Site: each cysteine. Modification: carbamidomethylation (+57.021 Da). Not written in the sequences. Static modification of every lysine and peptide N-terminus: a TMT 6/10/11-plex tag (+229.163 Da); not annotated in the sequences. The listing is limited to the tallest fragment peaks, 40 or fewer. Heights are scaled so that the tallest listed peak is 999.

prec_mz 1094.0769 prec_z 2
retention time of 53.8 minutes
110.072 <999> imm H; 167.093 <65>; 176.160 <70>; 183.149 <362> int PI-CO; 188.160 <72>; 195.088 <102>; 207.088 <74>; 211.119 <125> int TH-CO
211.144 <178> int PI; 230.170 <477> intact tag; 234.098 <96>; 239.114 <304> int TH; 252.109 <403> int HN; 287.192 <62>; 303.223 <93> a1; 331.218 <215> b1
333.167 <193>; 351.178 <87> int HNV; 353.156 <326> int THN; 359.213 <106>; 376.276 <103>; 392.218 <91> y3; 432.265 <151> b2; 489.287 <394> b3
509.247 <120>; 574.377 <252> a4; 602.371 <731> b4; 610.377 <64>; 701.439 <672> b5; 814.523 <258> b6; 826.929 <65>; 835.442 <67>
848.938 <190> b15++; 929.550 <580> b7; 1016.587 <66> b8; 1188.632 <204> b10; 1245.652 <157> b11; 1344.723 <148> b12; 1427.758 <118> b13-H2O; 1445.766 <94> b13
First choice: TTGIVLDSGDGVTHNVPIY
Certainty: near certain
Mods: only the fixed ones; Molecular formula: C94[13C]4H156N23[15N]O32; Theoretical neutral mass: 2186.1422 Da; Precursor mass error: -1.4 ppm; Share of listed intensity explained: 86%; Peptide ends: one end was not made by the enzyme

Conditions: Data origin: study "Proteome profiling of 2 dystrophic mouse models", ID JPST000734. Organism: Mus musculus. The sample: strain: C57BL/6 background; material: tibialis anterior muscle; health: mixed: healthy and Duchenne muscular dystrophy models; time: 16 weeks of age; multiplexed genotypes: wild type, mdx, mdx52 (3 mice each); fraction: IEF fraction 20. Proteolytic enzyme: trypsin. Precursors were fragmented using HCD; instrument: Q Exactive.